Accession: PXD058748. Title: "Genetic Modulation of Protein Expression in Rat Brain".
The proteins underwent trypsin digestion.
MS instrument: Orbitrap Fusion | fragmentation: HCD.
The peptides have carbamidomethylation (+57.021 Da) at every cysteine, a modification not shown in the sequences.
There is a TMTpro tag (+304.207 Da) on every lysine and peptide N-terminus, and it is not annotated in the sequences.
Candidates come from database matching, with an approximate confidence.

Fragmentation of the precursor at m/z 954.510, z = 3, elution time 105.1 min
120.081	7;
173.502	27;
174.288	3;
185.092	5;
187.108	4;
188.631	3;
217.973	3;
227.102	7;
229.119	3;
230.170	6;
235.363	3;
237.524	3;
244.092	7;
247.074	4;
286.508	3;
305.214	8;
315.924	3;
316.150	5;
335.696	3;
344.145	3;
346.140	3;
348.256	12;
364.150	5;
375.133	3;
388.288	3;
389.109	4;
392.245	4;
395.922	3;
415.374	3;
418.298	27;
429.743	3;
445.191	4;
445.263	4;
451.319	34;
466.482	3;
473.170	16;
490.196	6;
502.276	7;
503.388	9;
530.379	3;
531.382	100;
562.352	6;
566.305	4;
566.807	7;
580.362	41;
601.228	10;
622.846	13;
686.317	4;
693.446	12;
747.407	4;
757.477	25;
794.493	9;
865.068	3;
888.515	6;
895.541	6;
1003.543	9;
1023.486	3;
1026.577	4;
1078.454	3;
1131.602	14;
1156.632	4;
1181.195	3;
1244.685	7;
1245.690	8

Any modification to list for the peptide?
None.

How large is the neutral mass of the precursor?
2860.508 Da, obtained as 3 × (m/z − 1.00728).

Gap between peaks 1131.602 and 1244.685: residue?
gap=113.083; residue=leucine or isoleucine (L/I); residue mass=113.084

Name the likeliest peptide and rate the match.
LIPEMDQIFTDVEMTTLEK
Match confidence: confident

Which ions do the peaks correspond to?
- 451.319: y1
- 580.362: y2
- 693.446: y3
- 794.493: y4
- 895.541: y5
- 1026.577: y6
- 418.298: b1
- 531.382: b2
- 757.477: b4
- 888.515: b5
- 1003.543: b6
- 1131.602: b7
- 1244.685: b8
- 562.352: y2-H2O
- 503.388: a2
- 227.102: int PE
- 229.119: int VE
- 244.092: int DQ
- 247.074: int MD
- 316.150: int TDV
- 344.145: int DVE
- 346.140: int FTD-H2O
- 364.150: int FTD
- 375.133: int MDQ
- 445.191: int TDVE
- 473.170: int PEMD
- 601.228: int PEMDQ
- 120.081: immonium F
- 305.214: intact tag
- 1245.690: b8 iso1

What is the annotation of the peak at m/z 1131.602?
The peak at m/z 1131.602 is assigned to b7, which represents the first 7 residues (LIPEMDQ), charge 1+.

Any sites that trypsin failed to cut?
No.

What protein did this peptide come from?
Hypoxia up-regulated protein 1 (Hyou1, Q63617), residues 841 to 859.